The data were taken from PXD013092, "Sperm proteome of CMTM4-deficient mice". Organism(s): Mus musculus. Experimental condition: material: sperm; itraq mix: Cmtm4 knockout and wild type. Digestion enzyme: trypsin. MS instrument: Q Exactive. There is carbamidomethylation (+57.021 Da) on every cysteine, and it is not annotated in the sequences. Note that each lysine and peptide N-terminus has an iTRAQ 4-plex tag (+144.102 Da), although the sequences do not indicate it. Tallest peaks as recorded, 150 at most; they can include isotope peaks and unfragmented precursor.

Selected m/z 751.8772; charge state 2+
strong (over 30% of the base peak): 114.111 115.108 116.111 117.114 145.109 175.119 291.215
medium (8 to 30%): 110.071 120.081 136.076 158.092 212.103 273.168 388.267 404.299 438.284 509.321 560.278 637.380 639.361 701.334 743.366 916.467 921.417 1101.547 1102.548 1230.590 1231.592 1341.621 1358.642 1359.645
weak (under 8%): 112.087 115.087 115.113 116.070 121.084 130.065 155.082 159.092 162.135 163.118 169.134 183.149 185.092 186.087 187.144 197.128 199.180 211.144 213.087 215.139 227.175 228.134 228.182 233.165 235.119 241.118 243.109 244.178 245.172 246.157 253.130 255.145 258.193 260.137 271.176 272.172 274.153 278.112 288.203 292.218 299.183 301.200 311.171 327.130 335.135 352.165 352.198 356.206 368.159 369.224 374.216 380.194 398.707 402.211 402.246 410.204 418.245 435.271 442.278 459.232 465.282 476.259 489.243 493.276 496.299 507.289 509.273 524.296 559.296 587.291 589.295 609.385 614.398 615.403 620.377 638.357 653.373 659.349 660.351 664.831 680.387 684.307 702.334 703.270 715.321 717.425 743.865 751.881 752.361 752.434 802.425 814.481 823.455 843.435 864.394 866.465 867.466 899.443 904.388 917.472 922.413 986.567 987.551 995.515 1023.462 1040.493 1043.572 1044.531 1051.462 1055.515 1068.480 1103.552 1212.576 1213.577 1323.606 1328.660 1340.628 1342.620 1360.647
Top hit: QEGQNYGFFLR, 0.99
PTMs: only the fixed ones
Elemental formula: C66[13C]3H99N18[15N]O19
Intensity explained: 59%
Protein match: Na(+)/H(+) exchange regulatory cofactor NHE-RF3 (Pdzk1, Q9JIL4)
Position in protein: 15-25
Order taken from the database: none
Peaks accounted for: 175.119 -> y1, 288.203 -> y2, 435.271 -> y3, 639.361 -> y5, 802.425 -> y6, 916.467 -> y7, 1044.531 -> y8, 1101.547 -> y9, 1230.590 -> y10, 273.168 -> b1, 402.211 -> b2, 459.232 -> b3, 587.291 -> b4, 701.334 -> b5, 864.394 -> b6, 921.417 -> b7, 1068.480 -> b8, 158.092 -> y1-17, 271.176 -> y2-17, 418.245 -> y3-17, 899.443 -> y7-17, 1212.576 -> y10-18, 684.307 -> b5-17, 904.388 -> b7-17, 1051.462 -> b8-17, 245.172 -> a1, 374.216 -> a2, 559.296 -> a4, 1040.493 -> a8, 743.366 -> p-17^2, 751.881 -> p^2, 335.135 -> int(NYG), 352.165 -> int(GFF), 368.159 -> int(YGF), 112.087 -> imm(R-17), 120.081 -> imm(F), 136.076 -> imm(Y), 145.109 -> intact tag, 114.111 -> tag reporter, 115.108 -> tag reporter, 115.113 -> tag reporter, 116.111 -> tag reporter, 117.114 -> tag reporter, 121.084 -> imm(F)+i, 702.334 -> b5+i, 743.865 -> p-17^2+i, 917.472 -> y7+i, 922.413 -> b7+i, 1102.548 -> y9+i, 1103.552 -> y9+2i, 1213.577 -> y10-18+i, 1231.592 -> y10+i